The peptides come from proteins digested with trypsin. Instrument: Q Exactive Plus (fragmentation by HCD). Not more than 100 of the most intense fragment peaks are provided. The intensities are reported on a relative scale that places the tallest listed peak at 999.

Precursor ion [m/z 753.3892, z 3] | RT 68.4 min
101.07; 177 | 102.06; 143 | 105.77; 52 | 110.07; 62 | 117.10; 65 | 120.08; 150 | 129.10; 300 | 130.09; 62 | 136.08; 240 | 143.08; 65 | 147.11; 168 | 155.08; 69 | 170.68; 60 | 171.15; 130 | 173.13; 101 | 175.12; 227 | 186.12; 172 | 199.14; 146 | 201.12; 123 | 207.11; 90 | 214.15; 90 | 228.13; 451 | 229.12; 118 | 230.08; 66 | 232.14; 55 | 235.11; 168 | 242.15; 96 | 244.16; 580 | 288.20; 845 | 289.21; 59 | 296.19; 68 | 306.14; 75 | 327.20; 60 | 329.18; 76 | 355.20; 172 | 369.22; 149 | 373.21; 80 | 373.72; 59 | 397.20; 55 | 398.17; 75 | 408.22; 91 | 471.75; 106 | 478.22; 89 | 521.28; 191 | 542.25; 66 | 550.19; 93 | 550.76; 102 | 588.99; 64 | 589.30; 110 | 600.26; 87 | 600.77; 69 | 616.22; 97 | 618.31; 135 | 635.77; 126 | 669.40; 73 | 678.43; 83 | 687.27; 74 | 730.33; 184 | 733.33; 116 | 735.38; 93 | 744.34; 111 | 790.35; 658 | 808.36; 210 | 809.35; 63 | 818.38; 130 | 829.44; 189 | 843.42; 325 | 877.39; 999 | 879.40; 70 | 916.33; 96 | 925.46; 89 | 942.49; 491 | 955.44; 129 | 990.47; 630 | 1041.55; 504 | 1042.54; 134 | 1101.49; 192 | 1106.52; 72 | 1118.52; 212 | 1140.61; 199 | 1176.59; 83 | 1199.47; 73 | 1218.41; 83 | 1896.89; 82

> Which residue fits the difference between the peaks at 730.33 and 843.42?
The distance between the peaks is 113.09, which fits the residue mass of leucine or isoleucine (L/I), 113.08.

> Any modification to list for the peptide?
No modification to report.

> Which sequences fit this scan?
GKEATNEIVVVQLSGDSSAEPK
Chance of being right: 0.99
Also possible: none

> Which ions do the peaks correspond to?
ion	m/z
y(1) +K	147.11
y(2) +P	244.16
y(3) +E	373.21
y(6) +SSA	618.31
y(7) +D	733.33
y(8) +G	790.35
y(9) +S	877.39
y(10) +L	990.47
y(11) +Q	1118.52
b(2) +GK	186.12
b(7)	730.33
b(8) +I	843.42
b(9) +V	942.49
b(9) 2+	471.75
b(10) +V	1041.55
b(10) 2+	521.28
b(11) +V	1140.61
y(1)-H2O	129.10
y(1)-NH3	130.09
y(3)-H2O	355.20
y(11)-NH3	1101.49
y(11)-H2O 2+	550.76
b(9)-NH3	925.46
int(VV-CO)	171.15
int(LS-CO)	173.13
int(VV)	199.14
int(LS)	201.12
int(QL-CO)	214.15
int(VQ)	228.13
int(QL)	242.15
int(VVQ)	327.20
int(KEA)	329.18
immonium Q	101.07
immonium E	102.06